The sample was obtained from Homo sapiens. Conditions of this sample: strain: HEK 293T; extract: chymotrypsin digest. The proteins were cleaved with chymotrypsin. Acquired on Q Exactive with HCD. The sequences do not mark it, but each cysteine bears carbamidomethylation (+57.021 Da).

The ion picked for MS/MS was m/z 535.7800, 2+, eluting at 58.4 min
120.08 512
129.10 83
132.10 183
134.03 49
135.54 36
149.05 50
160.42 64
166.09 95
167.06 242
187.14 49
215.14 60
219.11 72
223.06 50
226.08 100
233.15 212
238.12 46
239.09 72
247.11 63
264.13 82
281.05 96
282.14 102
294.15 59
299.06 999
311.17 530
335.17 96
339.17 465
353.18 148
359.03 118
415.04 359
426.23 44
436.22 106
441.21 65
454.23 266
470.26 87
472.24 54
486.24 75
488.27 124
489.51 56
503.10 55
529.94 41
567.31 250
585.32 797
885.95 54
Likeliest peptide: (-17.03)-QNIFPPSATL (secure)
PTMs: cyclisation to pyroglutamate on the N-terminus
Elemental formula: C50H75N11O15
Explained intensity: 56%
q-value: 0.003
Precursor neutral mass: 1069.545 Da
Assignments: y1+ 132.10 | y2+ 233.15 | y5+ 488.27 | y6+ 585.32 | b2+ 226.08 | b3+ 339.17 | b4+ 486.24 | y2-H2O+ 215.14 | y5-H2O+ 470.26 | y6-H2O+ 567.31 | a3+ 311.17 | internal-PPS-H2O 264.13 | internal-PPS 282.14 | internal-PPSA 353.18 | internal-PPSAT 454.23 | imm(F) 120.08